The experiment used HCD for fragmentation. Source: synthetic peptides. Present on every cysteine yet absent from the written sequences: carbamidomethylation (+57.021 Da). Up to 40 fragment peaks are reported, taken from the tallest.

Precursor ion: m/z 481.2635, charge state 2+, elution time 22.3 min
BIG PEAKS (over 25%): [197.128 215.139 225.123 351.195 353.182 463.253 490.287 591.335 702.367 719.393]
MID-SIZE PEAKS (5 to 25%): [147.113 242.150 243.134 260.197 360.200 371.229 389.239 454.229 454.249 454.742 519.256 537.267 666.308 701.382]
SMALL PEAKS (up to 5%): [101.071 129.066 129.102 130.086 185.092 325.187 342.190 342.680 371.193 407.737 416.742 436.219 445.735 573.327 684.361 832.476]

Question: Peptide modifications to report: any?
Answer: Modifications to report: none.

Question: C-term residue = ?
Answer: K = lysine.

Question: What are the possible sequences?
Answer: {"ELQTTELK": "secure, 99%"}

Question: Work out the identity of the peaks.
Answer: {"101.071": "imm Q", "129.102": "y1-H2O", "130.086": "y1-NH3", "147.113": "y1", "215.139": "a2", "225.123": "b2-H2O", "242.150": "int(LQ)", "243.134": "b2", "260.197": "y2", "351.195": "y6-H2O++", "353.182": "b3-H2O", "360.200": "y6++", "371.193": "b3", "371.229": "y3-H2O", "389.239": "y3", "407.737": "y7-H2O++", "416.742": "y7++", "454.229": "b4-H2O", "490.287": "y4", "573.327": "y5-H2O", "591.335": "y5", "701.382": "y6-H2O", "702.367": "y6-NH3", "719.393": "y6", "832.476": "y7"}